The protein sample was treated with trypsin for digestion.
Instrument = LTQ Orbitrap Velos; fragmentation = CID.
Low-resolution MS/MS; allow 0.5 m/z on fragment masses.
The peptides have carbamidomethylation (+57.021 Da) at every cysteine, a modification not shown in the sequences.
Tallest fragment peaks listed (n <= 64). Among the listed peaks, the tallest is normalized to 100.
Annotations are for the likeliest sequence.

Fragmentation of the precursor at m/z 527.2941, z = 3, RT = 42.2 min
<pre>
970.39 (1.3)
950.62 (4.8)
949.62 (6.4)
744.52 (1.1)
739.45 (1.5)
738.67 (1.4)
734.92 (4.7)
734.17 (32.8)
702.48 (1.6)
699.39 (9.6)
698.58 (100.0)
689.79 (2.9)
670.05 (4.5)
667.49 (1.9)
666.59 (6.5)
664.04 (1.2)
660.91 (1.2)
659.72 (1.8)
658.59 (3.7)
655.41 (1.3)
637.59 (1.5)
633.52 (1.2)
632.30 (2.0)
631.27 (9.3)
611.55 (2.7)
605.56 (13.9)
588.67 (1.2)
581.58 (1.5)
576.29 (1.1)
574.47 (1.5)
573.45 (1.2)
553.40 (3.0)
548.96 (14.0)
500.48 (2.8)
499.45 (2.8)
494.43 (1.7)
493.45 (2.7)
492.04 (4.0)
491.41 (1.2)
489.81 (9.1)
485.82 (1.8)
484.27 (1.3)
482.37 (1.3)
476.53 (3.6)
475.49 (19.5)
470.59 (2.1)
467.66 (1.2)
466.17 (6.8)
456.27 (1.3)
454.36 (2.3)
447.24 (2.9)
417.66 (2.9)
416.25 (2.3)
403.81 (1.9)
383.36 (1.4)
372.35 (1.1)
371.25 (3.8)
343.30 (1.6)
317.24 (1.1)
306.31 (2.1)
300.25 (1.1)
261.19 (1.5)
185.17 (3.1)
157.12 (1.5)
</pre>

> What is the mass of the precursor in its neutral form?
A neutral mass of 1578.860 Da follows from (m/z − 1.00728) × 3.

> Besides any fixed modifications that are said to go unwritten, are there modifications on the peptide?
Yes. Mods: oxidation on M6.

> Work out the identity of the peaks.
185.17: b2, 371.25: b4, 372.35: b4 13C, 416.25: y4, 475.49: y9^2+, 489.81: y14^3+, 548.96: y10^2+, 553.40: y5, 605.56: y11^2+, 631.27: b6, 632.30: b6 13C, 666.59: y6, 667.49: y6 13C, 670.05: y12^2+, 698.58: y13^2+, 734.17: y14^2+, 949.62: y9, 950.62: y9 13C

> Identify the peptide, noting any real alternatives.
1. IAGELM[Oxidation]PSVIHVAAR (confidence 0.99)